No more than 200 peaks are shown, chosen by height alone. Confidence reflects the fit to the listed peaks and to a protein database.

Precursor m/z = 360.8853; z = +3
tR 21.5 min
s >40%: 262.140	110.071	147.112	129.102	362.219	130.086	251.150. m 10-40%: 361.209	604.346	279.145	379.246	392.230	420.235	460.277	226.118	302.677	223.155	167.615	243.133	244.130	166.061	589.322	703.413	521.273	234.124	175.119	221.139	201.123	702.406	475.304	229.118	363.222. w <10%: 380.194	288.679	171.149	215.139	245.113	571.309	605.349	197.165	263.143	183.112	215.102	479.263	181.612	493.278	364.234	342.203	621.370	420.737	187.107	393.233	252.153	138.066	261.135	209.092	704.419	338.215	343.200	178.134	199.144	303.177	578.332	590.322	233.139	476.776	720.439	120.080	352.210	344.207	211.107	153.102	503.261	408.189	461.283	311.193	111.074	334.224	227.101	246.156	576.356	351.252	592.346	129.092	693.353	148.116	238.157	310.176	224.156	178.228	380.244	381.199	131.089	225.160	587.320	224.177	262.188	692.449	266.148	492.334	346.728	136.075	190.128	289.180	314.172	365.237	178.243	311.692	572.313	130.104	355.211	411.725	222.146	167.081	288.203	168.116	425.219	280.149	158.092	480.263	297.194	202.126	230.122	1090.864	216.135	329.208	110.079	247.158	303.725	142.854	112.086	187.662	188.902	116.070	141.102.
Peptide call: KIHLEVVDK
Assignment confidence: 99%
Modified residues: none
Chemical formula: C49H85N13O14
Monoisotopic mass: 1079.6339 Da
Precursor mass error: +0.2 ppm
Explained intensity: 67%
Organism: Mus musculus
Ion assignments:
mz,ion
110.071,immonium H
111.074,immonium H isotope
129.102,y_1-H2O
130.086,y_1-NH3
130.104,y_1-H2O isotope
131.089,y_1-NH3 isotope
147.112,y_1
148.116,y_1 isotope
171.149,internal VV-CO
181.612,b_3-NH3++
187.107,internal VD-CO
190.128,b_3++
199.144,internal VV
201.123,internal EV-CO
202.126,internal EV-CO isotope
211.107,internal EV-H2O
215.102,internal VD
215.139,internal LE-CO
223.155,internal IH-CO
224.156,internal IH-CO isotope
224.177,b_2-H2O
229.118,internal EV
230.122,internal EV isotope
238.157,b_4-NH3++
243.133,internal LE
244.130,y_2-H2O
245.113,y_2-NH3
251.150,internal IH
252.153,internal IH isotope
262.140,y_2
263.143,y_2 isotope
302.677,b_5-NH3++
303.177,b_5-NH3++ isotope
311.193,b_5++
311.692,b_5++ isotope
314.172,internal VVD
342.203,internal LEV
343.200,y_3-H2O
351.252,a_3
352.210,b_6-NH3++
355.211,prec-NH3+++
364.234,internal IHL
365.237,internal IHL isotope
379.246,b_3
380.194,internal HLE
381.199,internal HLE isotope
411.725,y_7-NH3++
420.235,y_7++
420.737,y_7++ isotope
460.277,y_4
461.283,y_4 isotope
475.304,b_4-NH3
476.776,y_8++
479.263,internal HLEV
480.263,internal HLEV isotope
492.334,b_4
493.278,internal IHLE
571.309,y_5-H2O
572.313,y_5-H2O isotope
589.322,y_5
590.322,y_5 isotope
604.346,b_5-NH3
605.349,b_5-NH3 isotope
621.370,b_5
692.449,a_6
702.406,y_6
703.413,b_6-NH3
704.419,b_6-NH3 isotope
720.439,b_6

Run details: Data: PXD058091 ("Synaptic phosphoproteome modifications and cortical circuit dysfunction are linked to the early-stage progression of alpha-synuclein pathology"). Sample origin: Mus musculus. The sample: strain: C57; material: sensorimotor cortex homogenate; treatment: alpha-synuclein preformed fibrils; time: 3 months post-injection; extract: phosphopeptide enrichment (PolyMAC). Digestion of the proteins employed trypsin. Acquisition details: instrument Orbitrap Fusion Lumos, fragmentation HCD.